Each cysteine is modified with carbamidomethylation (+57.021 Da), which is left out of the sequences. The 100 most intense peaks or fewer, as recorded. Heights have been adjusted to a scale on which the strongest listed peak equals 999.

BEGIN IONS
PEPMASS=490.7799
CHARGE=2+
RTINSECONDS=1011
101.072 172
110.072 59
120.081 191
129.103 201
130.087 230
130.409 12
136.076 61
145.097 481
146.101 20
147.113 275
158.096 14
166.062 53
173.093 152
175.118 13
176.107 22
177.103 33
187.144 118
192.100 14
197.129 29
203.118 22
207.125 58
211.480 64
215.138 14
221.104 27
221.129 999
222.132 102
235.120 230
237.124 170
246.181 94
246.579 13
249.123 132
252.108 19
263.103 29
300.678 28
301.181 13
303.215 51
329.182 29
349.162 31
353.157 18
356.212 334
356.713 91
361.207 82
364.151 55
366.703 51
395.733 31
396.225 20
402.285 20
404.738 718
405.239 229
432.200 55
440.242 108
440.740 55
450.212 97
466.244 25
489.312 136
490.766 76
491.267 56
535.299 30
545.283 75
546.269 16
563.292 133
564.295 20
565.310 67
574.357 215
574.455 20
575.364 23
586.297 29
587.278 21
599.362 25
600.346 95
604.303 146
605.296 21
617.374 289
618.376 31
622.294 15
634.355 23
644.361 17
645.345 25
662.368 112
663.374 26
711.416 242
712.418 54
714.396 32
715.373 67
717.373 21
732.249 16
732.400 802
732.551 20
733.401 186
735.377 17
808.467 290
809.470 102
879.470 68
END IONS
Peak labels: 147.113 y1; 246.181 y2; 574.357 y5; 711.416 y6; 356.212 y6(2+); 808.467 y7; 404.738 y7(2+); 173.093 b2; 622.294 b6; 735.377 b7; 129.103 y1-H2O; 130.087 y1-NH3; 395.733 y7-H2O(2+); 396.225 y7-NH3(2+); 717.373 b7-H2O; 145.097 a2; 329.182 int NTL; 349.162 int PHN; 353.157 int HNT; 450.212 int PHNT; 466.244 int HNTL; 563.292 int PHNTL; 110.072 imm H; 146.101 a2 M+1; 356.713 y6(2+) M+1; 405.239 y7(2+) M+1; 564.295 int PHNTL M+1; 575.364 y5 M+1; 712.418 y6 M+1; 809.470 y7 M+1
Interpretation: TAPHNTLVK
Confidence: 0.99
Molecular formula: C43H73N13O13 | Theoretical neutral mass: 979.5451 Da | Precursor error: +0.2 ppm | Cleavages seen: 6 of 8 | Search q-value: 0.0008 | Source protein: Probable glycine dehydrogenase (decarboxylating) subunit 2 (gcvPB, Q186L4) | Species: Clostridioides difficile | Order not shown by the fragments: T1-A2, N5-T6

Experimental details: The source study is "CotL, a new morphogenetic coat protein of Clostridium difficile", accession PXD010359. Taxonomy: Clostridioides difficile 630. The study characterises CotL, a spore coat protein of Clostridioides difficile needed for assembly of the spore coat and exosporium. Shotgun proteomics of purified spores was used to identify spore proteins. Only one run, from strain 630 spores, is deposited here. Recorded for this sample: strain: 630; material: spores; extract: total spore proteins, urea 8 M. The peptides result from digestion with trypsin. Instrument used: Q Exactive HF. Fragmentation used: HCD.